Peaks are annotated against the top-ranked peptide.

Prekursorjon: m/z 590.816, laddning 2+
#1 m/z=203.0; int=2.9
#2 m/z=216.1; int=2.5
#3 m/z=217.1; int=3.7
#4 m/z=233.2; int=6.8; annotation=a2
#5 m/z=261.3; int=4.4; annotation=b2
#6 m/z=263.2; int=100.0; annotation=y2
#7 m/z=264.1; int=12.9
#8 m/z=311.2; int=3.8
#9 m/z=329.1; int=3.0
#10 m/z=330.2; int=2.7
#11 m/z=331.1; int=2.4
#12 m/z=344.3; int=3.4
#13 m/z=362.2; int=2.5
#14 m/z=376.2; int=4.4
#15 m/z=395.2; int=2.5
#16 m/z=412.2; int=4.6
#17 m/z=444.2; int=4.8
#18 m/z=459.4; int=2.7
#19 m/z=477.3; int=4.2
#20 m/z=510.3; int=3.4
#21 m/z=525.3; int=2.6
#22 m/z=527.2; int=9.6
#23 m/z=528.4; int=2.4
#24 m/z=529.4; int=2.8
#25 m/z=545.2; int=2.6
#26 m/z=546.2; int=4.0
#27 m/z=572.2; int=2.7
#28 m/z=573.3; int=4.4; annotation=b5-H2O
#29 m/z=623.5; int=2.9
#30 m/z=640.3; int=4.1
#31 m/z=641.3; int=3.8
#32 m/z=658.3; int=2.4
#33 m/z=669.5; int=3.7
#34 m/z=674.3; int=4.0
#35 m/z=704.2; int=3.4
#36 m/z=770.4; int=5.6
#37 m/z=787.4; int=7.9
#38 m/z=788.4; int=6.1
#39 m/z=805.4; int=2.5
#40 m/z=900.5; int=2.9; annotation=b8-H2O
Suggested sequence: FLDTNLTIPF
Probability: 85%
Alternatives: FLTDNLTIPF, 15%
Formula: C57H85N11O16
Matched intensity: 46%
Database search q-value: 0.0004
Cleavage: one end was not made by the enzyme

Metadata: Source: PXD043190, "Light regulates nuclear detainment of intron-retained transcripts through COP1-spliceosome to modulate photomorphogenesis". Taxonomy: Arabidopsis thaliana. The sample: genotype: DCS6 overexpression (YFP tag); treatment: immunoprecipitation bait DCS6 (YFP tag). Protease used: trypsin. Spectra from Orbitrap Fusion, fragmentation method HCD. Fragment m/z values are accurate only to about 0.5.